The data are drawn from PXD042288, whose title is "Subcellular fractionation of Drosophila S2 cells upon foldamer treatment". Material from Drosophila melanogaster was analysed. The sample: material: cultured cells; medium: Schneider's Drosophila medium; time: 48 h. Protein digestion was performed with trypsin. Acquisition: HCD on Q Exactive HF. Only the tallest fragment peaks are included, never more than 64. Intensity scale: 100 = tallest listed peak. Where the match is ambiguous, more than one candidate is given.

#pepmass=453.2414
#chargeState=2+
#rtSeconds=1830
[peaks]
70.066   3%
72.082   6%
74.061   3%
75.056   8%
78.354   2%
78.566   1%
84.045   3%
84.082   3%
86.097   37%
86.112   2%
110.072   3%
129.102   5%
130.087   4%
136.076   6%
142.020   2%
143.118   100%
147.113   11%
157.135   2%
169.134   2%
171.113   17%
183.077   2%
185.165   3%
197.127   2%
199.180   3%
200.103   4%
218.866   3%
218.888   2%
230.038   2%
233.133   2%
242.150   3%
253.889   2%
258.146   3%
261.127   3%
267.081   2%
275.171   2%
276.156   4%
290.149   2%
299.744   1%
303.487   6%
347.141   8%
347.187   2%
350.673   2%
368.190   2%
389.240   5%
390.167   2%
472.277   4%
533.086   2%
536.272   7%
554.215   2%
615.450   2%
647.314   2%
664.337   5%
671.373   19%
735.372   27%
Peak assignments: 147.11 y1, 276.16 y2, 389.24 y3, 536.27 y4, 664.34 y5, 735.37 y6, 368.19 y6++, 171.11 b2, 242.15 b3, 129.10 y1-H2O, 130.09 y1-NH3, 258.15 y2-H2O, 472.28 y4-CH4SO, 647.31 y5-NH3, 671.37 y6-CH4SO, 143.12 a2, 200.10 internal-AQ, 233.13 internal-M[+15.9949]I-CO, 261.13 internal-M[+15.9949]I, 347.14 internal-AQM[+15.9949], 390.17 internal-M[+15.9949]IE, 84.05 immonium E-H2O, 84.08 immonium K-NH3, 86.10 immonium L/I
Best match: GIAQM[+15.9949]IEK
Match confidence: high
Mods: oxidation on M5 | Calculated mass: 904.4688 Da | Precursor error: -0.6 ppm | Bonds covered: 6 of 7 | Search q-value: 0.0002 | Observed mass: 904.468 Da | Order taken from the database: G1-I2